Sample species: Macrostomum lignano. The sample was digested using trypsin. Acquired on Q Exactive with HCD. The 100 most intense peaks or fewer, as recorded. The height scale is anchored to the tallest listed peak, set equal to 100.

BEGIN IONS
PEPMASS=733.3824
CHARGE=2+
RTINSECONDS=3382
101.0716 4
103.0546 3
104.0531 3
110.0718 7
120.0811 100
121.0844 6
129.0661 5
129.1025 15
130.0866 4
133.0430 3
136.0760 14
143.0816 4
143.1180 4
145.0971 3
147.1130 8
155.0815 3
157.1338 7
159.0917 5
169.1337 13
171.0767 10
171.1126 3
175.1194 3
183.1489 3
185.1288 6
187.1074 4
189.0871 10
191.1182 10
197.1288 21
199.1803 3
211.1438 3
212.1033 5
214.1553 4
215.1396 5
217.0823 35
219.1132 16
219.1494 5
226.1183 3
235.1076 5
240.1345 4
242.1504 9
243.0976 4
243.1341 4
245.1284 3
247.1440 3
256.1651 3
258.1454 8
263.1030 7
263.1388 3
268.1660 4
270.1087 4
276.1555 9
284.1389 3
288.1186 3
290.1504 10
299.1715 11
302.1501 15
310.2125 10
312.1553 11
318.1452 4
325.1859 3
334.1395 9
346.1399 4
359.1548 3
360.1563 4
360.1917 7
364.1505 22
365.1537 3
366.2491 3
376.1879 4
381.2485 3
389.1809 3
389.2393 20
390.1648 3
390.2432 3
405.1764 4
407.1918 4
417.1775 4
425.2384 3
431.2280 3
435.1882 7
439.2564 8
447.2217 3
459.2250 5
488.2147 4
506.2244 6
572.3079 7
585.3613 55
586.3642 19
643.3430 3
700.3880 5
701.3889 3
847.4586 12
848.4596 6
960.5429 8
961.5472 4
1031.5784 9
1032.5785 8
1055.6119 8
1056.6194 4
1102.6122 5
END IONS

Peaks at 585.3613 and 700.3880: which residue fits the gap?
The gap amounts to 115.0267; the matching residue is aspartate (D) at residue mass 115.0269.

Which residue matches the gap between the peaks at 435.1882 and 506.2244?
The gap is 71.0362, which matches alanine (A), residue mass 71.0371.

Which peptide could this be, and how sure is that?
{"TDFAALFDPVIEK": 0.99}

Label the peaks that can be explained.
- 120.0811: immonium F
- 585.3613: y5
- 217.0823: b2
- 364.1505: b3
- 197.1288: int(PV)
- 389.2393: y3
- 586.3642: y5 iso1
- 219.1132: int(FA)
- 129.1025: y1-18
- 169.1337: int(PV-28)
- 847.4586: y7
- 312.1553: int(DPV)
- 290.1504: int(FAA)
- 310.2125: int(PVI)
- 191.1182: int(FA-28)
- 189.0871: a2
- 1031.5784: y9
- 334.1395: int(DFA)
- 276.1555: y2
- 147.1130: y1
- 960.5429: y8
- 258.1454: y2-18
- 439.2564: int(PVIE)
- 1032.5785: y9 iso1
- 435.1882: b4
- 263.1030: int(DF)
- 157.1338: int(AL-28)
- 506.2244: b5
- 848.4596: y7 iso1
- 121.0844: immonium F iso1
- 185.1288: int(AL)
- 235.1076: int(DF-28)
- 459.2250: int(FDPV)
- 1102.6122: y10
- 700.3880: y6
- 215.1396: int(IE-28)
- 961.5472: y8 iso1
- 130.0866: y1-17
- 488.2147: b5-18
- 243.1341: int(IE)
- 360.1563: int(FDP)
- 405.1764: int(DFAA)
- 376.1879: int(LFD)
- 346.1399: b3-18
- 407.1918: a4
- 417.1775: b4-18
- 143.0816: int(AA)
- 365.1537: b3 iso1
- 390.2432: y3 iso1
- 256.1651: int(AAL)
- 425.2384: int(DPVI)
- 447.2217: int(ALFD)
- 701.3889: y6 iso1

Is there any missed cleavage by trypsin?
No site was missed.

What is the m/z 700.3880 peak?
The annotation at m/z 700.3880 is y6, which stands for the last 6 residues (DPVIEK), charge 1+.

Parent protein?
Arginine kinase (A0A1I8IA01), residues 103 to 115 (shared; other genes: 4).

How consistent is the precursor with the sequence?
From the calculated m/z, 733.3823, an error of +0.1 ppm follows.